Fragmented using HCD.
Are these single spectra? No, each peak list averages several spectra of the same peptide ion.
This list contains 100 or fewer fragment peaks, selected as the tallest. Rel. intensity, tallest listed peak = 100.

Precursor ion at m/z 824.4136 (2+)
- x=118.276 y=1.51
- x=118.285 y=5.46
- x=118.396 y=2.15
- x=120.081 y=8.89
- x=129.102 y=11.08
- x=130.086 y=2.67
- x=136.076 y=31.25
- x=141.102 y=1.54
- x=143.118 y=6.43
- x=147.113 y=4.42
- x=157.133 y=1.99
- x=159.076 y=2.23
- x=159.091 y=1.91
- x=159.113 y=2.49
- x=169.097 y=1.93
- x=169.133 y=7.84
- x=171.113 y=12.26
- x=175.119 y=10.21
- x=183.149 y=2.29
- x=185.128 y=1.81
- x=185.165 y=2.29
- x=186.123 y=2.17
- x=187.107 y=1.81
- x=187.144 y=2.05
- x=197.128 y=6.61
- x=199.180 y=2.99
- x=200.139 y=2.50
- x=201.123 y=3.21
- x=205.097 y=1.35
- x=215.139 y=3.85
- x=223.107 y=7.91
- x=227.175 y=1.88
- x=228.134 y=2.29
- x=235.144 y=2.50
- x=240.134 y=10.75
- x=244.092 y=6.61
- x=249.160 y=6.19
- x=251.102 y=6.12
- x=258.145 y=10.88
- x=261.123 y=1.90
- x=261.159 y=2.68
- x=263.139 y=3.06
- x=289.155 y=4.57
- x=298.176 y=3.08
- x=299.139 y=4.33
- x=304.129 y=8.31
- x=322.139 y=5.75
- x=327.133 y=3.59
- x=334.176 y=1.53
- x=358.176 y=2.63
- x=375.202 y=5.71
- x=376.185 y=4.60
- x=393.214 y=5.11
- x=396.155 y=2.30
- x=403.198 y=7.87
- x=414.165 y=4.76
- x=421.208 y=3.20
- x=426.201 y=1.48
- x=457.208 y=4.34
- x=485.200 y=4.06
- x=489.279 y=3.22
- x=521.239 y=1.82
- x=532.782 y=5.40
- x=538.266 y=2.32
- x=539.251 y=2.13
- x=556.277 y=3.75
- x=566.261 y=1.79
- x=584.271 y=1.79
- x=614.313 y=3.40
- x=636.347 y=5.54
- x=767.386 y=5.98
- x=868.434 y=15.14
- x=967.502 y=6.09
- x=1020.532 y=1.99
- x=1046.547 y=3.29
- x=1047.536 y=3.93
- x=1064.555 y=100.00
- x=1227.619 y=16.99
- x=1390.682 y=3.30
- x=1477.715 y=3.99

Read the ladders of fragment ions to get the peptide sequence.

Precursor m/z 824.4136, charge 2+, neutral mass 1646.813 Da.

The y ladder begins at 19.018 (water plus a proton) and is read from the C-terminus:
y1 175.119: +156.101 = R
y 489.279: +314.160 = maybe K + W; order not shown
y 636.347: +147.068 = F
y 767.386: +131.039 = M
y 868.434: +101.048 = T
y 967.502: +99.068 = V
y 1064.555: +97.053 = P
y 1227.619: +163.064 = Y
y 1390.682: +163.063 = Y
y 1477.715: +87.033 = S
Last y ion to whole peptide (MH+): 170.10 = maybe A + V, or G + L/I; order not shown

Reading from the N-terminal end, the b series starts at a proton (1.007):
b2 171.113: +170.106 = maybe A + V, or G + L/I; order not shown
b3 258.145: +87.032 = S
b4 421.208: +163.063 = Y
b5 584.271: +163.063 = Y

Together the steps give [gap 170.106]SYYPVTMF[gap 314.160]R, with each open stretch written as its mass.

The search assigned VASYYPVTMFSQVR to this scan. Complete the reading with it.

The gap of 170.106 is VA, calculated 170.106.
The gap of 314.160 is SQV, calculated 314.159.
The whole peptide comes to 1646.813 Da, against 1646.813 measured.

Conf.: 0.99
Peak assignments:
mz,ion
120.081,imm. F
136.076,imm. Y
143.118,a(2)
159.076,int(AS)
169.133,int(PV-CO)
171.113,b(2)
175.119,y(1)
197.128,int(PV)
200.139,int(QV-CO)
201.123,int(VT)
223.107,int(SY-CO)
228.134,int(QV)
240.134,b(3)-H2O
251.102,int(SY)
258.145,b(3)
261.123,int(YP)
298.176,int(PVT)
299.139,int(YY-CO)
304.129,int(ASY-H2O)
322.139,int(ASY)
327.133,int(YY)
393.214,a(4)
396.155,int(SYY-H2O)
403.198,b(4)-H2O
414.165,int(SYY)
421.208,b(4)
485.200,int(ASYY)
489.279,y(4)
532.782,y(9)²⁺
556.277,a(5)
566.261,b(5)-H2O
584.271,b(5)
614.313,y(10)²⁺
636.347,y(5)
767.386,y(6)
868.434,y(7)
967.502,y(8)
1046.547,y(9)-H2O
1047.536,y(9)-NH3
1064.555,y(9)
1227.619,y(10)
1390.682,y(11)
1477.715,y(12)